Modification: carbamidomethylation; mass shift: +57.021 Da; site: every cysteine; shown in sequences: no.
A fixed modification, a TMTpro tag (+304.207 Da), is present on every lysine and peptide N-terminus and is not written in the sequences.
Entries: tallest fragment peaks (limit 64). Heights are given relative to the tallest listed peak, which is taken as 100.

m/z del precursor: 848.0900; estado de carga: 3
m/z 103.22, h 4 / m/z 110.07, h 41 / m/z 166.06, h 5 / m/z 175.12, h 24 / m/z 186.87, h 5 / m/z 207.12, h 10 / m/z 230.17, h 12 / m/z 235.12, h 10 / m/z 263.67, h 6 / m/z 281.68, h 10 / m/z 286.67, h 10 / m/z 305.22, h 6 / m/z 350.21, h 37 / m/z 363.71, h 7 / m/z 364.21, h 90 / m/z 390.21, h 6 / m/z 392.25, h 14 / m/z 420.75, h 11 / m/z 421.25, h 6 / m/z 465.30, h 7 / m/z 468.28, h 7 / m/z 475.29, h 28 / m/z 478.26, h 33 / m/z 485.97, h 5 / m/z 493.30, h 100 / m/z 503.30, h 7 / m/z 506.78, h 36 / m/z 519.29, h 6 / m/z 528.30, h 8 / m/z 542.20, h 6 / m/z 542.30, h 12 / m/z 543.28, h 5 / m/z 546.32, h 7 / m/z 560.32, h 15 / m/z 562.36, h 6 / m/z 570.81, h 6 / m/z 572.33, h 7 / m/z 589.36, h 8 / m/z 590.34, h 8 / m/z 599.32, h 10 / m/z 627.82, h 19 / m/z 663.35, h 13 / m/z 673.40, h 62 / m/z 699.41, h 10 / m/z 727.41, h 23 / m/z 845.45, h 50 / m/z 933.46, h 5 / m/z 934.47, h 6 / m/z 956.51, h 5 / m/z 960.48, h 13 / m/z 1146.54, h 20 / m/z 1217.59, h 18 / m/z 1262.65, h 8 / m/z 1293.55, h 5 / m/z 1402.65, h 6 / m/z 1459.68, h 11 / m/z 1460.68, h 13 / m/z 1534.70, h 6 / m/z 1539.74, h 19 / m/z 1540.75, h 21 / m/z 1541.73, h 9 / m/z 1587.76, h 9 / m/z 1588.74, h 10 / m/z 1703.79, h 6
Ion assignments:
* 493.30 = b2
* 364.21 = b4^2
* 673.40 = y7
* 845.45 = y9
* 110.07 = Imm-H
* 506.78 = b7^2
* 478.26 = b6^2
* 475.29 = b2-H2O
* 175.12 = y1
* 727.41 = b4
* 1146.54 = y12
* 627.82 = b11^2
* 1217.59 = y13
* 560.32 = y6
* 392.25 = b1
* 1460.68 = y17+i
* 663.35 = b12^2
* 960.48 = y10
* 542.30 = b8^2
* 1459.68 = y17
* 420.75 = b5^2
* 235.12 = int PH
* 599.32 = b10^2
* 207.12 = int PH-CO
* 1587.76 = y19
* 590.34 = b3
* 572.33 = b3-H2O
* 465.30 = a2
* 503.30 = y5
* 562.36 = a3
* 305.22 = cleaved tag
* 570.81 = b9^2
* 390.21 = y4
* 1402.65 = y16
* 543.28 = y6-NH3
Leading candidate: STPHLDGAGGGAAGEDGDLGLGSAR
Probability correct: 99%
Molecular formula: C98[13C]7H169N31[15N]2O40; Error: +4.0 ppm; Matched intensity: 74%; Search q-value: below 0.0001; Protein: Leucine-rich repeat and fibronectin type III domain-containing protein 1 (Lrfn1, Q2WF71); Location: 726-750; Protein's organism: Mus musculus

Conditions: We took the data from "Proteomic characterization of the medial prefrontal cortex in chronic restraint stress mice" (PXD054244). The origin of the sample is Mus musculus. Sample conditions: material: medial prefrontal cortex. The protein sample was treated with trypsin for digestion. Instrument used: Orbitrap Fusion Lumos.